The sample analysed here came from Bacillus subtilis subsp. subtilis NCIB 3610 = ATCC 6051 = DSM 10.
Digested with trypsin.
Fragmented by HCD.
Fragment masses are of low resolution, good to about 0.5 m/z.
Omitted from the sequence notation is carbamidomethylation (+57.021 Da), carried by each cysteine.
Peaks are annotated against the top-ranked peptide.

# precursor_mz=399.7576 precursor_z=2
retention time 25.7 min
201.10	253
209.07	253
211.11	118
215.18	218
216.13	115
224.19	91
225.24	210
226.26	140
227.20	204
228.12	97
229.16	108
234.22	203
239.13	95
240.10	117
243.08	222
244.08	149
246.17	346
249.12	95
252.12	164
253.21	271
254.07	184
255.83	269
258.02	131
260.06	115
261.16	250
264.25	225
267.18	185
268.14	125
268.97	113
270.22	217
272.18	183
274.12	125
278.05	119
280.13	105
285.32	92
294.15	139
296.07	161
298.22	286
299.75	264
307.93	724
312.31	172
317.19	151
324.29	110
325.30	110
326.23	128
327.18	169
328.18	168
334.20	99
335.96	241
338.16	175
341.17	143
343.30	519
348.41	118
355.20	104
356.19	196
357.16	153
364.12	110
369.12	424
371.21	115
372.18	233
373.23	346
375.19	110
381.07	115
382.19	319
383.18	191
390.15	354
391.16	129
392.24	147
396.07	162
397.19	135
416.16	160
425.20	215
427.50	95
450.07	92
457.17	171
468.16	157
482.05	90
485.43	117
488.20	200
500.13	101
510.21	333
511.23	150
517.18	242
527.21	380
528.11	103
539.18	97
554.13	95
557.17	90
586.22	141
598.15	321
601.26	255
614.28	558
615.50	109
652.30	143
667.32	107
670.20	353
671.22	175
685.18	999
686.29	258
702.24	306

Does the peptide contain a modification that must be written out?
None.

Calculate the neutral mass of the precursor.
797.501 Da, calculated as (m/z − 1.00728) × 2.

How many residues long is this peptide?
8 residues long.

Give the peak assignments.
y2	246.17
y3	317.19
y4	416.16
y5	517.18
y6	614.28
y6^2+	307.93
y7	685.18
y7^2+	343.30
b7	652.30
y7 isotope	686.29

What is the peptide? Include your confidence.
IAPTVAVK, probability 99%

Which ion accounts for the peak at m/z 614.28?
The signal at m/z 614.28 corresponds to y6, namely the last 6 residues (PTVAVK), charge 1+.